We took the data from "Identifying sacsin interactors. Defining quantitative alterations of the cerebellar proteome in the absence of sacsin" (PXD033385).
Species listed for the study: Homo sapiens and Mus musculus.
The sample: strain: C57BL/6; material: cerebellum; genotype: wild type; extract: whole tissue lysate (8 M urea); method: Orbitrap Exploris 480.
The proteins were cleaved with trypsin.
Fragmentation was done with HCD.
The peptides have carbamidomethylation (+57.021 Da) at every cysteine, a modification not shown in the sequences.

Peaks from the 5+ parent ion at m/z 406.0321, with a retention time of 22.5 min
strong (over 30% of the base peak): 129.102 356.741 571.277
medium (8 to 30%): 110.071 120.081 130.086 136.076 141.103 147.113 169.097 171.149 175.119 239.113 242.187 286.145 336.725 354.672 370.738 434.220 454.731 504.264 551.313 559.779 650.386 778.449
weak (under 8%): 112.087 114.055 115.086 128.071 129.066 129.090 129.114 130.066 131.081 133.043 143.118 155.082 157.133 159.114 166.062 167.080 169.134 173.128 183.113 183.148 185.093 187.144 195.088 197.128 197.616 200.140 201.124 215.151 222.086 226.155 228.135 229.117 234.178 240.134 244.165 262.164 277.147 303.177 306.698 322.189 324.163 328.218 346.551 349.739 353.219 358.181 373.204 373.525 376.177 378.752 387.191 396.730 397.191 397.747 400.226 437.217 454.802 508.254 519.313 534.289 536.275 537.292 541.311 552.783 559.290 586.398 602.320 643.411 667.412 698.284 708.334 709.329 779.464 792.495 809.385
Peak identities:
  175.119 y1 +R
  303.177 y2 +Q
  434.220 y3 +M
  571.277 y4 +H
  286.145 y4++
  708.334 y5 +H
  354.672 y5++
  809.385 y6 +T
  454.731 y7++ +V
  504.264 y8++ +V
  242.187 b2 +IK
  792.495 b7
  559.290 y9-H2O++
  559.779 y9-NH3++
  650.386 PKPVEV internal
  110.071 imm. H
  112.087 imm. R-NH3
  129.114 imm. R
Top hit: IKPKPVEVQVVTHHMQR 99%
Molecular formula: C90H152N28O23S
Theoretical neutral mass: 2025.1306 Da
Mass error: -3.2 ppm
Intensity explained: 27%
Bonds covered: 10 of 16
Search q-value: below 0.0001